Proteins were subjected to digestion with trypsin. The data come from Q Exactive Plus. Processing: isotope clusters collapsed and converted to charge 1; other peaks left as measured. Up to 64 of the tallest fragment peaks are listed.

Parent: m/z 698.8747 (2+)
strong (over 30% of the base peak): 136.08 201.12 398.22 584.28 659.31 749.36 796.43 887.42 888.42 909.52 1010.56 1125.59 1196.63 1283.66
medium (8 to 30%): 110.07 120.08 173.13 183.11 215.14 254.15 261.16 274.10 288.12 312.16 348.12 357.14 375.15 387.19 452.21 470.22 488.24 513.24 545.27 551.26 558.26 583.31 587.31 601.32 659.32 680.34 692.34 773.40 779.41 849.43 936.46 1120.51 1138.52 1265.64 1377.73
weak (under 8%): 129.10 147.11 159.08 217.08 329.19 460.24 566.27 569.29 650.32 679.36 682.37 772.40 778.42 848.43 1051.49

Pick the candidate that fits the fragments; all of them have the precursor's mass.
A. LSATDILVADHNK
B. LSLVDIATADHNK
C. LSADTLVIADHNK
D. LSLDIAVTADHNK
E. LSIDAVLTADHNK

LSADTLVIADHNK, candidate C. b and y ions matched to peaks: 13 for A, 8 for B, 15 for C, 8 for D and 8 for E.

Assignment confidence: high, 99%
Labelled peaks: 796.43: y7 | 584.28: y5 | 909.52: y8 | 398.22: y3 | 1125.59: y10 | 1010.56: y9 | 1196.63: y11 | 201.12: b2 | 1283.66: y12 | 173.13: a2 | 470.22: b5-H2O | 183.11: b2-H2O | 488.24: b5 | 513.24: y4 | 387.19: b4 | 261.16: y2 | 254.15: b3-H2O | 274.10: int(SAD) | 375.15: int(SADT) | 680.34: y6-NH3 | 288.12: int(ADT) | 601.32: b6 | 1265.64: y12-H2O | 110.07: immonium H | 215.14: int(TL) | 779.41: y7-NH3 | 583.31: b6-H2O | 460.24: a5 | 147.11: y1 | 217.08: int(DT) | 159.08: int(SA) | 566.27: y5-H2O | 679.36: y6-H2O | 129.10: y1-H2O | 778.42: y7-H2O